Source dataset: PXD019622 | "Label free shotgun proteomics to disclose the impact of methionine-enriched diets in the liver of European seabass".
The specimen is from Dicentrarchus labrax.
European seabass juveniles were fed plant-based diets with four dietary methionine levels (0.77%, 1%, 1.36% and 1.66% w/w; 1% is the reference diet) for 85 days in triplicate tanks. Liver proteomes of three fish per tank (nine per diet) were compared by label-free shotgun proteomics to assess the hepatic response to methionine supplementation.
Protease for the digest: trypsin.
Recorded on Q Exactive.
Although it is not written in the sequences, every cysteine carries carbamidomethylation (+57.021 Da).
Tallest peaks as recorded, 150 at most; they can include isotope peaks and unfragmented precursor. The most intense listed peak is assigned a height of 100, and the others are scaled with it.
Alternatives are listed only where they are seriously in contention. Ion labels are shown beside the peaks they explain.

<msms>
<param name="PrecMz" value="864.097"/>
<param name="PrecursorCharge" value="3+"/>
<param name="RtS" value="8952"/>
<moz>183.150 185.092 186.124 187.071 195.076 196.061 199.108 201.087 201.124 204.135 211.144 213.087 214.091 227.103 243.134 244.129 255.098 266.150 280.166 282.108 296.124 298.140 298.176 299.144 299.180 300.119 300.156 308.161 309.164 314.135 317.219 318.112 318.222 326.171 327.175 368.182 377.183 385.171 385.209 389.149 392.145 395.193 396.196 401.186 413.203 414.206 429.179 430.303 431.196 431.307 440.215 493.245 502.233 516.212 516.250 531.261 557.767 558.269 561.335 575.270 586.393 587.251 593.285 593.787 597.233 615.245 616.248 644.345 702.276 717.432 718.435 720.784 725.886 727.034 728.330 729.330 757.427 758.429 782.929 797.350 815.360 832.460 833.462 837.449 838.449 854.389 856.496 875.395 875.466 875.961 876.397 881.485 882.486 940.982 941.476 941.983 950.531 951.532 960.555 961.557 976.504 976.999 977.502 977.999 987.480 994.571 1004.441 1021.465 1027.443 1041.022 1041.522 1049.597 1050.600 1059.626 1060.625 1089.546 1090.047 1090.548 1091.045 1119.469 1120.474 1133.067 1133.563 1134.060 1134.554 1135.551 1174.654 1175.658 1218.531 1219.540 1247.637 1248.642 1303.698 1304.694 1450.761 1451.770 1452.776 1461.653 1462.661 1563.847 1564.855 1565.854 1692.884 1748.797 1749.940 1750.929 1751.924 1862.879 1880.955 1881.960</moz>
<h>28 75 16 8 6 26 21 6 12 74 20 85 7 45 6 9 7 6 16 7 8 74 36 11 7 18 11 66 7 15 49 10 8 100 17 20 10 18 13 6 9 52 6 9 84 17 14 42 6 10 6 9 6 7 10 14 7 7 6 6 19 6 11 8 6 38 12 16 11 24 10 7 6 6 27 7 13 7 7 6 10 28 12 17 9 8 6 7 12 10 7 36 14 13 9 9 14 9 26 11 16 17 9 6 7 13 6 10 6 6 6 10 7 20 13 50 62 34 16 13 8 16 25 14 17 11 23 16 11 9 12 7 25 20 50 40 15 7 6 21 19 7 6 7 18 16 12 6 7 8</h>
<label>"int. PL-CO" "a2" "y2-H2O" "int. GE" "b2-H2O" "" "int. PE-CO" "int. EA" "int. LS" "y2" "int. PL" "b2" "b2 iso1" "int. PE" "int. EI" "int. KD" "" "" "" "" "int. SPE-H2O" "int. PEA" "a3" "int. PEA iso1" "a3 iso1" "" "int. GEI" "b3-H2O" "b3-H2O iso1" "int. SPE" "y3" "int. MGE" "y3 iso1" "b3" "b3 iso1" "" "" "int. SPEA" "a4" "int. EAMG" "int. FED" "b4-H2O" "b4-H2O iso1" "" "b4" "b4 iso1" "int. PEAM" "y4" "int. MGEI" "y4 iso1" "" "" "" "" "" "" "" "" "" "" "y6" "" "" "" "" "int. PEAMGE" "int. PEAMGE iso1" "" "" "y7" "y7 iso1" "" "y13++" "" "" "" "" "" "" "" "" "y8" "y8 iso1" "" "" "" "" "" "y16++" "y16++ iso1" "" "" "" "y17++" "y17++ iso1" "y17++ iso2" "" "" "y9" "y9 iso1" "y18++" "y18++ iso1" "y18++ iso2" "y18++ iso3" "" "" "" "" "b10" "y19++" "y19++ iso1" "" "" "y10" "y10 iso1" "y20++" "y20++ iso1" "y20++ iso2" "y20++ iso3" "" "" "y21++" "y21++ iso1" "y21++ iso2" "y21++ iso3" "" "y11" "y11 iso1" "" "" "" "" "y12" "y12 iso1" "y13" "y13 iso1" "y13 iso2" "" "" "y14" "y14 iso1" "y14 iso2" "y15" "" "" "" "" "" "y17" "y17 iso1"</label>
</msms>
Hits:
1. DPLSPEAMGEIFEDVKDMGVLIGK [99%]
Modified residues: none | Monoisotopic mass: 2589.2706 Da | Bond coverage: 20 of 23 | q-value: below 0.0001 | Protein match: Alanine--glyoxylate aminotransferase 2, mitochondrial (LOC127370292, A0A8C4HAX1) | Observed mass: 2589.269 Da | Order not shown by the fragments: D1-P2, G19-V20, G23-K24